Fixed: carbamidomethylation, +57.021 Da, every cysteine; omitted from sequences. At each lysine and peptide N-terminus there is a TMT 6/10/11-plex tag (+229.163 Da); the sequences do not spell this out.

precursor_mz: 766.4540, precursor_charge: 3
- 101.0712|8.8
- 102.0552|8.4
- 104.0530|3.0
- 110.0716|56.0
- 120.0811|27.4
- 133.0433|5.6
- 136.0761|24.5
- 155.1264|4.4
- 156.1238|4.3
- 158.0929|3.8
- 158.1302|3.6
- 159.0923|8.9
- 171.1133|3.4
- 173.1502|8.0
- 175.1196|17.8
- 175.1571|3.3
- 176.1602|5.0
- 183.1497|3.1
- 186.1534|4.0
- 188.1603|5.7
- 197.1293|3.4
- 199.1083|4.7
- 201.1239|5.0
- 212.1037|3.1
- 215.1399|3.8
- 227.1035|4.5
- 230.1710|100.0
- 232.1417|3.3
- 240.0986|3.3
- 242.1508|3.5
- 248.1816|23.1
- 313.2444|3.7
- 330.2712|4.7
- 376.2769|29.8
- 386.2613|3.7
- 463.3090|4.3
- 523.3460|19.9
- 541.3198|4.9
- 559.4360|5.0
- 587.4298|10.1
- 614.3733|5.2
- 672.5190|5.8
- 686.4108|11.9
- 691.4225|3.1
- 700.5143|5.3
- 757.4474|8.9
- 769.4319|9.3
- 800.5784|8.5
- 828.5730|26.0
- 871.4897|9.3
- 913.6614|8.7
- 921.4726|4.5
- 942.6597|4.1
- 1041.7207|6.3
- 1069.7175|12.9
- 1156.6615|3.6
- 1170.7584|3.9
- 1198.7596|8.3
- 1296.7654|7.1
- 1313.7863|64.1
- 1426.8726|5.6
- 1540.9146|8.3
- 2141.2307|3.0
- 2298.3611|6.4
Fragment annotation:
376.2769 y1 +K
523.3460 y2 +F
686.4108 y3 +Y
757.4474 y4 +A
871.4897 y5 +N
587.4298 b1 +K
700.5143 b2 +I
828.5730 b3 +Q
1069.7175 b5 +LQ
1198.7596 b6 +E
1313.7863 b7 +D
1426.8726 b8 +I
1540.9146 b9 +N
1296.7654 b7-NH3
559.4360 a1
672.5190 a2
800.5784 a3
1041.7207 a5
1170.7584 a6
242.1508 IQ internal
101.0712 Imm-Q
102.0552 Imm-E
120.0811 Imm-F
136.0761 Imm-Y
230.1710 cleaved tag
Plausible peptides:
#1 KIQLQEDINAYFK | 99%
Mods: only the fixed ones | Molecular formula: C98[13C]12H176N21[15N]3O28 | Precursor error: +0.1 ppm | Matched intensity: 62% | Protein match: Utrophin (UTRN, P46939) | Location: 793-805 | Measured neutral mass: 2296.340 Da | Order not fixed by the main ion series: L4-Q5

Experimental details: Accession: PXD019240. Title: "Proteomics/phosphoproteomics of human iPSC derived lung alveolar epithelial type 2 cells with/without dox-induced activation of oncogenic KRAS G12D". Species sampled: Homo sapiens. The sample: strain: iPSC line with NKX2-1 GFP and SFTPC tdTomato reporters; material: iPSC-derived alveolar epithelial type 2 cells; genotype: doxycycline-inducible KRAS G12D in AAVS1; extract: whole proteome; tmt mix: doxycycline vs vehicle. The digestion used trypsin. Instrument of acquisition: Q Exactive HF-X. Note that fragments of known charge are reported as if singly charged.